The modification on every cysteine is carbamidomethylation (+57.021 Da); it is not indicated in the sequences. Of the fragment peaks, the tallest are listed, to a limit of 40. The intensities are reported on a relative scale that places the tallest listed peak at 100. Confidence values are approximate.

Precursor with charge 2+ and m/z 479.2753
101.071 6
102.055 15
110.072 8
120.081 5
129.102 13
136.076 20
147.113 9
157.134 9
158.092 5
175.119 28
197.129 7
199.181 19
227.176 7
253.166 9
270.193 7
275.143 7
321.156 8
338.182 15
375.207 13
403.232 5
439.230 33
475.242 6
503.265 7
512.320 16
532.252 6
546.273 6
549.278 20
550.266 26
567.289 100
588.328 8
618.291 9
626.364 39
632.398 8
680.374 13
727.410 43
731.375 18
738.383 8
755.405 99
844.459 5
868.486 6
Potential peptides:
1. ILIDGAPMK | 90%
PTMs: none
Mass error: -0.5 ppm
Explained intensity: 15%
Bond coverage: 6 of 8
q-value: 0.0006
Species: Vibrio cholerae
Measured neutral mass: 956.536 Da
Order not fixed by the main ion series: G5-A6, P7-M8
Annotated peaks: 129.102 y1-18 | 147.113 y1 | 199.181 a2 | 227.176 b2 | 375.207 y3 | 503.265 y5 | 618.291 y6 | 731.375 y7 | 844.459 y8

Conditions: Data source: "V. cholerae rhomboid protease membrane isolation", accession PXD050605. Organism(s): Vibrio cholerae O1 biovar El Tor str. N16961. The sample: strain: N16961; material: membrane fraction; fraction: gel band 10. Proteolysis: trypsin. Spectra were acquired on Orbitrap Fusion Lumos.